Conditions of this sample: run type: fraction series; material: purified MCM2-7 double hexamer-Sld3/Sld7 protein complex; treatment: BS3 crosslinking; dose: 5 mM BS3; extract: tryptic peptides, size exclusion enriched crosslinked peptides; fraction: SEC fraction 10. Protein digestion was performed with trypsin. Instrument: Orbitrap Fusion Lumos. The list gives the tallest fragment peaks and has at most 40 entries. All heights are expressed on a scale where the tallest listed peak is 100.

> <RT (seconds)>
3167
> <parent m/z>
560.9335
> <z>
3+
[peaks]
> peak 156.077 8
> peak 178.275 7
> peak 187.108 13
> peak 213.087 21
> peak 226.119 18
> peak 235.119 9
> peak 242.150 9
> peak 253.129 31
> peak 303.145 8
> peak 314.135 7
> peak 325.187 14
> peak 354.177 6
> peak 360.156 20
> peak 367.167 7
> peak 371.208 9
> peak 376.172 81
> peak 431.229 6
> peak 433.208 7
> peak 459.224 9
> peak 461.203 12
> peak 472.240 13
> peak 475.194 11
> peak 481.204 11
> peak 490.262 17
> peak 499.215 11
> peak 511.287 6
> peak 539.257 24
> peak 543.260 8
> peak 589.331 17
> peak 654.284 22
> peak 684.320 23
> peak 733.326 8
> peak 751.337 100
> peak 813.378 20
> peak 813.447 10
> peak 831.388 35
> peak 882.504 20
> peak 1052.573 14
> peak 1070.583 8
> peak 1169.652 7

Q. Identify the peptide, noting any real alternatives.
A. LQETPDFVPDGQTPH, firm

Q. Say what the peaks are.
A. 156.077 (y1), 213.087 (PD internal), 235.119 (y2-H2O), 242.150 (b2), 253.129 (y2), 314.135 (TPD internal), 354.177 (y3), 360.156 (PDF internal), 367.167 (y7-H2O++), 376.172 (y7++), 459.224 (PDFV internal), 461.203 (TPDF internal), 472.240 (b4), 499.215 (PDGQT internal), 539.257 (y5), 654.284 (y6), 684.320 (b6), 733.326 (y7-H2O), 751.337 (y7), 813.378 (b7-H2O), 831.388 (b7)

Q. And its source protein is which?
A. DNA replication licensing factor MCM4 (MCM4, P30665), residues 399 to 413.